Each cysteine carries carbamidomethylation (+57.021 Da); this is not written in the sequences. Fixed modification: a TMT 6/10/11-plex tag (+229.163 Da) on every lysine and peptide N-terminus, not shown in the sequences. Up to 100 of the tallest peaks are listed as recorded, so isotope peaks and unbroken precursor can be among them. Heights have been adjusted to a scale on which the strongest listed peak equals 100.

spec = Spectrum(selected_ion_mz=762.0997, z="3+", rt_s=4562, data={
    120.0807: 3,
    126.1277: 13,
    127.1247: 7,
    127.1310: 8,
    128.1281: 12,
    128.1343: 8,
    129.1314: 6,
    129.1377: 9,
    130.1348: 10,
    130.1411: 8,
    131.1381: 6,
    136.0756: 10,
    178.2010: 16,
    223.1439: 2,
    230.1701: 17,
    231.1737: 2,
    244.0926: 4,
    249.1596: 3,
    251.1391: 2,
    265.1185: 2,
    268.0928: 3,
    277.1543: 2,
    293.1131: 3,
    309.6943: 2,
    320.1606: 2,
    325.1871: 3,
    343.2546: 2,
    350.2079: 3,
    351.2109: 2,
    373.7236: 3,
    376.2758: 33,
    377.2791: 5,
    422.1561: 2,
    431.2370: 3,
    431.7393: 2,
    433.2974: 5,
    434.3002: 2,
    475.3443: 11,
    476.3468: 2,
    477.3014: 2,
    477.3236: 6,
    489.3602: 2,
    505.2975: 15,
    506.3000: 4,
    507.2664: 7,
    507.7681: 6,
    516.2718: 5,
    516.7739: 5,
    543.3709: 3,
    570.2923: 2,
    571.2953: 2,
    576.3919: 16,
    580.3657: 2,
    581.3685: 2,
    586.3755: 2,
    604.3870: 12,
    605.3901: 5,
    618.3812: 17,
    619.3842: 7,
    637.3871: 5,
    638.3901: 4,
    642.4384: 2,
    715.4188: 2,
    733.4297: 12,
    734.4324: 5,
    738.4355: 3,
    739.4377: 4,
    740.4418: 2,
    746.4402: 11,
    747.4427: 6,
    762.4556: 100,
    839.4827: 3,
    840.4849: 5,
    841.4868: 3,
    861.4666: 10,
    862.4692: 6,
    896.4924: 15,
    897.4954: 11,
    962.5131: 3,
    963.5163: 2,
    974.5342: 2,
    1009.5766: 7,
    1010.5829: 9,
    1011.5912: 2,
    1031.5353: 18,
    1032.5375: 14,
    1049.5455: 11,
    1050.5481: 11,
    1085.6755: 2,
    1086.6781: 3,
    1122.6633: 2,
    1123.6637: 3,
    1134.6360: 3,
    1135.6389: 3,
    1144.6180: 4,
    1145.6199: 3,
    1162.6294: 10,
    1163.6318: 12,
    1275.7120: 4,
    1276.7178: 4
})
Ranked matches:
- AGFIQDTSLILYEEVK | 0.99
PTMs: only the fixed ones | Bond coverage: 13 of 15 | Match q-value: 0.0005 | Protein match: Ubiquitin carboxyl-terminal hydrolase 7 (Usp7, Q6A4J8) | Organism: Mus musculus
Explained peaks:
mz,ion
120.08,imm(F)
126.13,tag reporter
127.12,tag reporter
127.13,tag reporter
128.13,tag reporter
128.13,tag reporter
129.13,tag reporter
129.14,tag reporter
130.13,tag reporter
130.14,tag reporter
131.14,tag reporter
136.08,imm(Y)
230.17,whole tag
231.17,whole tag isotope
244.09,int(QD)
249.16,int(LY-CO)
265.12,int(YE-CO)
277.15,int(LY)
293.11,int(YE)
376.28,y1
377.28,y1 isotope
422.16,int(YEE)
475.34,y2
476.35,y2 isotope
477.30,a3
505.30,b3
506.30,b3 isotope
586.38,y3-H2O
604.39,y3
605.39,y3 isotope
618.38,b4
619.38,b4 isotope
715.42,y4-H2O
733.43,y4
734.43,y4 isotope
746.44,b5
747.44,b5 isotope
861.47,b6
862.47,b6 isotope
896.49,y5
897.50,y5 isotope
962.51,b7
963.52,b7 isotope
1009.58,y6
1010.58,y6 isotope
1011.59,y6 2nd isotope
1031.54,b8-H2O
1032.54,b8-H2O isotope
1049.55,b8
1050.55,b8 isotope
1122.66,y7
1134.64,a9
1135.64,a9 isotope
1144.62,b9-H2O
1145.62,b9-H2O isotope
1162.63,b9
1163.63,b9 isotope
1275.71,b10
1276.72,b10 isotope

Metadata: Sample species: Mus musculus. Sample conditions: run type: fraction series; material: liver; genotype: Hlcs floxed; time: 24 h fasted; tmt mix: eGFP-injected control and iCre-injected Hlcs liver knockout; fraction: 6. The digesting enzyme was trypsin. Data were collected with HCD fragmentation on Orbitrap Fusion Lumos.